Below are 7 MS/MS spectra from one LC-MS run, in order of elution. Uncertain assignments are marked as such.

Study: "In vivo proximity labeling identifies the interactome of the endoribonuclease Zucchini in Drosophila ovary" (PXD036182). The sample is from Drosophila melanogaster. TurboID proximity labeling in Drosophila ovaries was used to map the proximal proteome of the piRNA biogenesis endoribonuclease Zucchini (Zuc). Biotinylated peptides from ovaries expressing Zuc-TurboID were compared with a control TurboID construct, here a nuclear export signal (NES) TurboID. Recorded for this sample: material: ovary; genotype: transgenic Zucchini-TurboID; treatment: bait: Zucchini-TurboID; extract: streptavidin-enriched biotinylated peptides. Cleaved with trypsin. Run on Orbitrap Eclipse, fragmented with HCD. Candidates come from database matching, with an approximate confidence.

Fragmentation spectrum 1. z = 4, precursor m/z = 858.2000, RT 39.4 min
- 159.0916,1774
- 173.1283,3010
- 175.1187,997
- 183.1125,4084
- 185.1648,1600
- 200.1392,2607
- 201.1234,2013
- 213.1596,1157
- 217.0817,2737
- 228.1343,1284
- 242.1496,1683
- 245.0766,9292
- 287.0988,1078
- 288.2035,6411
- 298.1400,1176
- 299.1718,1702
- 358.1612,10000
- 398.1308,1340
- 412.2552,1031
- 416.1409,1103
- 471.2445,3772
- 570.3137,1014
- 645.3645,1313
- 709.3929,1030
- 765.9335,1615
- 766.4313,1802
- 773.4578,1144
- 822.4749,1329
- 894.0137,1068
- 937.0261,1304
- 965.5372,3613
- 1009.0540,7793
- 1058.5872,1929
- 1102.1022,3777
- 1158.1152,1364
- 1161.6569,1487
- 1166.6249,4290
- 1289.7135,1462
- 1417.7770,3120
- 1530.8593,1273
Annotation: 175.12: y1, 288.20: y2, 645.36: y5, 773.46: y6, 1161.66: y10, 1289.71: y11, 1417.78: y12, 709.39: y12^2, 1530.86: y13, 765.93: y13^2, 822.47: y14^2, 937.03: y17^2, 965.54: y18^2, 1009.05: y19^2, 1058.59: y20^2, 1102.10: y21^2, 1166.62: y22^2, 245.08: b2, 358.16: b3, 471.24: b4, 570.31: b5, 1158.12: y22-17^2, 217.08: a2, 173.13: internal TV-28, 183.11: internal TV-18, 185.16: internal IV-28, 201.12: internal TV, 213.16: internal IV, 242.15: internal IQ, 287.10: internal GND, 416.14: internal EGND, 766.43: y13^2+i
Hits:
1. DELIVEGNDIESVSGSAALIQQSTTVKNKDIR (0.99)
Mods: none
Protein's organism: Drosophila melanogaster

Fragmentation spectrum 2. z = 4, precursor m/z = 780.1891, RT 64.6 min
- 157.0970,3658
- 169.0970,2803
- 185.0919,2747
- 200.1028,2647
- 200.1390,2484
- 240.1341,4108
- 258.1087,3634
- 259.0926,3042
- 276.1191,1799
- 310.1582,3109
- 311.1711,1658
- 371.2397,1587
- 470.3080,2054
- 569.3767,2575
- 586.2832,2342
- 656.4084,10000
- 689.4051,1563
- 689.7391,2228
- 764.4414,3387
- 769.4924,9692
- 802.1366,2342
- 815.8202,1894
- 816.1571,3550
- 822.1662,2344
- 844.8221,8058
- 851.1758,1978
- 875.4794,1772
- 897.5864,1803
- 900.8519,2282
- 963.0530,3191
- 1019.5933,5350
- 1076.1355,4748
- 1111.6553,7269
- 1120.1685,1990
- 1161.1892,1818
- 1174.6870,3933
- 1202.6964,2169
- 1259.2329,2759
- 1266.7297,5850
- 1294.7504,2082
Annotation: 276.12: y2, 586.28: y6, 185.09: b2, 689.41: b20^3, 764.44: b22^3, 1202.70: b23^2, 802.14: b23^3, 1266.73: b24^2, 844.82: b24^3, 900.85: b26^3, 258.11: y2-18, 259.09: y2-17, 157.10: a2, 240.13: internal PAA, 311.17: internal PAAA, 689.74: b20^3+i
Hits:
1. SPPAFAKIIRGGIGFVNRLAPQLQPAAAQE (0.60)

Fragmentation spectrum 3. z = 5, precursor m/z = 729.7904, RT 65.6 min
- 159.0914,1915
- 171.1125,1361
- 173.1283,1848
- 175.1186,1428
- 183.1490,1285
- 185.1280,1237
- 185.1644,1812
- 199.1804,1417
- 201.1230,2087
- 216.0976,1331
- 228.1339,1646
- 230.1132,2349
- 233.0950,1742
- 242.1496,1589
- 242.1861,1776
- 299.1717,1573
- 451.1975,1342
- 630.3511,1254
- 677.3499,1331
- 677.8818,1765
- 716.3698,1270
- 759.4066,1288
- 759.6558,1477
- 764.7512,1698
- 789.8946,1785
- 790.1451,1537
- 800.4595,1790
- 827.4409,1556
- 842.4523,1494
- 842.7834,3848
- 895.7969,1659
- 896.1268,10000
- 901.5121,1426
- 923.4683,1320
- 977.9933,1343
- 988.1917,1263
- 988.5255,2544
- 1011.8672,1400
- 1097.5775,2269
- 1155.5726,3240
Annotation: 451.20: y4, 1155.57: y20^2, 988.19: y27^3, 1011.87: y28^3, 988.53: y27^3+i
Hits:
1. VDNALVAGAGLILKPTMSLQFKRLNMLSPDGSC[Carbamidomethyl]K (0.60)

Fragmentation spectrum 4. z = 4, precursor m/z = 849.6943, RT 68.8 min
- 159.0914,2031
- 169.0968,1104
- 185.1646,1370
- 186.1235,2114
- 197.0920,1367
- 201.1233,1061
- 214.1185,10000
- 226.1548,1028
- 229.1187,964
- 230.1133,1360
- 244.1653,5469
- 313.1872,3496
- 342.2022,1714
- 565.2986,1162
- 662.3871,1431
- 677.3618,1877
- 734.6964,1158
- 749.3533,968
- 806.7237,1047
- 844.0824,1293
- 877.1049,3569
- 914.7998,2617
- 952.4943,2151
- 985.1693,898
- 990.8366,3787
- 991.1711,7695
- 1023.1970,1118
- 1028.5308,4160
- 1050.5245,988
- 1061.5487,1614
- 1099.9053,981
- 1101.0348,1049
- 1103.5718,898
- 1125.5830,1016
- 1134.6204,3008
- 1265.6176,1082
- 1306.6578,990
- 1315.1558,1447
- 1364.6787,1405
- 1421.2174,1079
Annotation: 244.17: y2, 677.36: y6, 1101.03: y18^2, 1265.62: y21^2, 844.08: y21^3, 1315.16: y22^2, 877.10: y22^3, 914.80: y23^3, 952.49: y24^3, 990.84: y25^3, 1028.53: y26^3, 1061.55: y27^3, 214.12: b2, 313.19: b3, 226.15: y2-18, 197.09: b2-17, 186.12: a2, 201.12: internal LD-28, 229.12: internal LD, 230.11: internal QT, 342.20: internal LDL, 991.17: y25^3+i
Hits:
1. VNVLDLIVLTDYNNRTYRINDVDFGQTPK (0.90)
Mods: none
Protein's organism: Drosophila melanogaster

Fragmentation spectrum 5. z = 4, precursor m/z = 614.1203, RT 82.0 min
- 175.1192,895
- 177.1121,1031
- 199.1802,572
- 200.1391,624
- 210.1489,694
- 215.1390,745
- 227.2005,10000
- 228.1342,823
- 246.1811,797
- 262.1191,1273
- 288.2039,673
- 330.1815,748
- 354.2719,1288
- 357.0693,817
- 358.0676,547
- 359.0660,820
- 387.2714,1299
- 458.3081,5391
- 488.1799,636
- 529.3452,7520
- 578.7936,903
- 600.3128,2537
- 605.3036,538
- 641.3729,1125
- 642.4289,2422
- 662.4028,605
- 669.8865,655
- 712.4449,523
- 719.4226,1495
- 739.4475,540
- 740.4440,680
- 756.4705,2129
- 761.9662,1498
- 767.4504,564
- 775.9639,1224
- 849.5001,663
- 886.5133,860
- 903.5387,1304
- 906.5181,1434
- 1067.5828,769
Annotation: 175.12: y1, 288.20: y2, 387.27: y3, 458.31: y4, 529.35: y5, 642.43: y6, 756.47: y7, 903.54: y8, 662.40: b12^2, 719.42: b14^2, 775.96: b15^2, 849.50: b16^2, 906.52: b17^2, 739.45: y7-17, 886.51: y8-17, 767.45: b15-17^2, 200.14: internal NL-28, 228.13: internal NL, 262.12: internal FN
Hits:
1. KLLENSNKLALVGGIFNLAAVLR (0.90)
Mods: none
Protein's organism: Drosophila melanogaster

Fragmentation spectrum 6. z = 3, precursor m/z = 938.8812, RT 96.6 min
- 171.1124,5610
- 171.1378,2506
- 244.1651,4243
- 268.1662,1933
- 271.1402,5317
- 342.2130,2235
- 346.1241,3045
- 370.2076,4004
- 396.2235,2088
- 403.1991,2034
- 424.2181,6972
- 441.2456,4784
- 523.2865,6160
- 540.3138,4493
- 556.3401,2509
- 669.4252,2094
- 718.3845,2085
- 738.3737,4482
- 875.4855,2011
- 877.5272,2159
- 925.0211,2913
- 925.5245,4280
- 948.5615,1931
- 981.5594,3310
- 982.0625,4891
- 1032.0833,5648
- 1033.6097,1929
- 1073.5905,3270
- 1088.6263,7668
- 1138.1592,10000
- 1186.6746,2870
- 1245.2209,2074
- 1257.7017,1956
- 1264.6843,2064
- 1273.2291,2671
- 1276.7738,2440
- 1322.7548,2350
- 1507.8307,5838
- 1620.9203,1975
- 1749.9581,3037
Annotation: 244.17: y2, 556.34: y5, 669.43: y6, 877.53: y8, 948.56: y9, 1276.77: y12, 1507.83: y14, 1620.92: y15, 1749.96: y16, 875.49: y16^2, 925.02: y17^2, 981.56: y18^2, 1032.08: y19^2, 1088.63: y20^2, 1138.16: y21^2, 1273.23: y24^2, 1322.75: y25^2, 171.11: b2, 441.25: b5, 540.31: b6, 1073.59: b21^2, 424.22: b5-17, 523.29: b6-17, 925.52: b18-17^2, 271.14: internal VGN, 370.21: internal VVGN, 982.06: y18^2+i
Hits:
1. AVVGNVVLTLVEIC[Carbamidomethyl]ASLKAHALAQLPK (0.99)
Mods: carbamidomethylation on C14
Protein's organism: Drosophila melanogaster

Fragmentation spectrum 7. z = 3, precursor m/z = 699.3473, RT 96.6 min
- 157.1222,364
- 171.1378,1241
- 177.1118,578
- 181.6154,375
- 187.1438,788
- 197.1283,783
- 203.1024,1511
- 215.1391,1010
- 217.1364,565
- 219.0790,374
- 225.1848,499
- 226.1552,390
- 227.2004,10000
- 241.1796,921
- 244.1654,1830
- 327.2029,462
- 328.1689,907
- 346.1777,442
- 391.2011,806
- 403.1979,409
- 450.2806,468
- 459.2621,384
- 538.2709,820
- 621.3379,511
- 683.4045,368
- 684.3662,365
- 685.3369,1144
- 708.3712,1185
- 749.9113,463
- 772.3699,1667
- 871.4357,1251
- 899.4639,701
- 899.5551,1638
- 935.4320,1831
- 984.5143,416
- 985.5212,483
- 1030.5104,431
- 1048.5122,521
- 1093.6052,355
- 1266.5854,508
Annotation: 244.17: y2, 391.20: y3, 538.27: y4, 685.34: y5, 772.37: y6, 935.43: y7, 1266.59: y10, 215.14: b2, 346.18: b3, 459.26: b4, 1048.51: b10, 226.16: y2-18, 327.20: y3-64, 621.34: y5-64, 708.37: y6-64, 871.44: y7-64, 984.51: y8-64, 197.13: b2-18, 328.17: b3-18, 899.46: b9-18, 1030.51: b10-18, 187.14: a2, 985.52: y8-64+i
Hits:
1. ITMLSQGVSMLYSFFM[Oxidation]PK (0.99)
Mods: oxidation on M16
Protein's organism: Drosophila melanogaster